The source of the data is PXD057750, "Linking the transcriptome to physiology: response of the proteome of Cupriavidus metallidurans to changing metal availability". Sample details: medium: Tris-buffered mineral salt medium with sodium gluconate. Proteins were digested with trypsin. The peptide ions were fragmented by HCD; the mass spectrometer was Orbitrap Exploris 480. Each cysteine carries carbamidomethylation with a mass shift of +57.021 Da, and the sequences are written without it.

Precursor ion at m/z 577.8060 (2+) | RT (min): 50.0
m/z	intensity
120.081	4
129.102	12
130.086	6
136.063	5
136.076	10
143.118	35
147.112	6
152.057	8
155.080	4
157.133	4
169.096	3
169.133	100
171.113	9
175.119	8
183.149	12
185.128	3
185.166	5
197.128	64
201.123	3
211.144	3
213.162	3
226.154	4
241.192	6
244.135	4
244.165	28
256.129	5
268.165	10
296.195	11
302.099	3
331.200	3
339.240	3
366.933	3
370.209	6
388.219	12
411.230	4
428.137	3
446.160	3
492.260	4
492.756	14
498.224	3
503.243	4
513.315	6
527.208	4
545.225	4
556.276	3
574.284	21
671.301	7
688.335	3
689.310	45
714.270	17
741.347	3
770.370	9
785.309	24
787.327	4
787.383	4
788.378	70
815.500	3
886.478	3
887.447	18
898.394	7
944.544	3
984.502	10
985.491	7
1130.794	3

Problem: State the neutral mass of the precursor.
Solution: Result 1153.597 Da; calc: (m/z − 1.00728) × 2.

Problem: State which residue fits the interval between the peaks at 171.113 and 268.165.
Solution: They sit 97.052 apart, and that matches proline (P) (residue mass 97.053).

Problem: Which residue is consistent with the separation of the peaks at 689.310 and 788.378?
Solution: Delta = 99.068; match: valine (V) (residue mass 99.068).

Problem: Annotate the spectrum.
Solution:
ion	m/z
y1	147.112
y2	244.165
y3	331.200
y4	388.219
y5	503.243
y6	574.284
y7	689.310
y8	788.378
y9	887.447
y10	984.502
y10^2	492.756
b2	171.113
b3	268.165
y1-18	129.102
y1-17	130.086
y2-18	226.154
y4-18	370.209
y6-18	556.276
y7-18	671.301
y8-18	770.370
a2	143.118
int PV-28	169.133
int LP-28	183.149
int PV	197.128
int LP	211.144
int PVV	296.195
int N(deam)AD	302.099

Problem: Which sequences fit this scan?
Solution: GLPVVN(deam)ADGSPK - very strong, 99%

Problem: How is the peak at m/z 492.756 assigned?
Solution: You are looking at y10^2 at m/z 492.756, which corresponds to the last 10 residues (PVVNADGSPK), charge 2+.